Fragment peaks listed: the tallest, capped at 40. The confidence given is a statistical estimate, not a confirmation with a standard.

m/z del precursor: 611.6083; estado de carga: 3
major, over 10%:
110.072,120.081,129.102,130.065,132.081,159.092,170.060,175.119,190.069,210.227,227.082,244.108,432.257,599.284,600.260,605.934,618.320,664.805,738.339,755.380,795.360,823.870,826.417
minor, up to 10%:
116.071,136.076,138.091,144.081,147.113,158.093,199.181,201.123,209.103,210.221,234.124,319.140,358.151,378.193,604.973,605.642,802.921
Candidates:
1) WGNFMNQEAHGEAVSR (firm, 99%)
PTMs: none
Formula: C78H113N25O25S
Precursor error: -1.6 ppm
Intensity explained: 64%
Cleavages seen: 10 of 15
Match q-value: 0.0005
Protein match: Phosphatidylglycerol--prolipoprotein diacylglyceryl transferase (lgt, O34752)
Protein positions: 138-153
Species: Bacillus subtilis
Measured neutral mass: 1831.803 Da
Fragment matches:
- y1, 175.12
- y4, 432.26
- y6, 618.32
- y7, 755.38
- y7 2+, 378.19
- y8, 826.42
- y11 2+, 599.28
- y12 2+, 664.81
- y13 2+, 738.34
- y14 2+, 795.36
- y15 2+, 823.87
- b2, 244.11
- b3, 358.15
- y1-NH3, 158.09
- precursor-NH3 3+, 605.93
- int AH, 209.10
- int GNF, 319.14
- imm H, 110.07
- imm F, 120.08
- imm W, 159.09

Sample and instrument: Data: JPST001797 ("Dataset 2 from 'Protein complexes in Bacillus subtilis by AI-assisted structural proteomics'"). The sample was sourced from Bacillus subtilis subsp. subtilis str. 168. The sample: strain: 168; material: cell debris (insoluble fraction); treatment: in-cell crosslinking with DSSO; fraction: SCX 14. Proteins were digested with trypsin. Tandem mass spectra were obtained on Q Exactive HF.